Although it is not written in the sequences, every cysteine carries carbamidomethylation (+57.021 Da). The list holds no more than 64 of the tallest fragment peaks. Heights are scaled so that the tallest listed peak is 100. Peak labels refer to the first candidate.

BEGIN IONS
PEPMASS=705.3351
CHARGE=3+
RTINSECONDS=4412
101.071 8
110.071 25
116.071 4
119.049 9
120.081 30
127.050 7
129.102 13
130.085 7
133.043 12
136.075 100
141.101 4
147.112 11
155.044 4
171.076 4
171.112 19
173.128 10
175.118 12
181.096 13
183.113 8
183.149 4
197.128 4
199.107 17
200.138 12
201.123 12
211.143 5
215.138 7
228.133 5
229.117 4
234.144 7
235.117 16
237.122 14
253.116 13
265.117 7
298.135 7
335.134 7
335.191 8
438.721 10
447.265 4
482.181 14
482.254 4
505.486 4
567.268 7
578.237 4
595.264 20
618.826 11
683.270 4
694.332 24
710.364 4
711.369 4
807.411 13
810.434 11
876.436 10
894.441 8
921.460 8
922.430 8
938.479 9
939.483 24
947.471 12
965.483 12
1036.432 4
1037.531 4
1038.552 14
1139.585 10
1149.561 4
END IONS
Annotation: 136.08 = Y immonium; 110.07 = H immonium; 694.33 = b6; 595.26 = b5; 235.12 = int PH; 482.18 = b4; 237.12 = int TY-CO; 253.12 = y2; 807.41 = b7; 965.48 = b9; 947.47 = b9-H2O; 133.04 = a1; 201.12 = int LS; 438.72 = b8-H2O++; 173.13 = int LS-CO; 876.44 = b8-H2O; 183.11 = int LS-H2O; 922.43 = b18-H2O++; 894.44 = b8; 265.12 = int TY; 215.14 = int LT; 567.27 = a5; 298.14 = b5++; 1036.43 = y10; 197.13 = int LT-H2O
Proposed peptide: CSPHLVLSALTSDNHGATYA, 90%
Modified residues: only the fixed ones; Formula: C90H140N26O31S; Theoretical neutral mass: 2112.9899 Da; Intensity explained: 53%; Observed mass: 2112.983 Da; Order not shown by the fragments: C1-H4, T11-T18, Y19-A20

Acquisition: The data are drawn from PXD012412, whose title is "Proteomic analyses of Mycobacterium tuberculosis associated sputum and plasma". The study covers Mycobacterium tuberculosis and Homo sapiens. Experimental condition: extract: FASP tryptic digest. Proteolysis was carried out with trypsin. MS2 spectra: HCD, acquired on Q Exactive.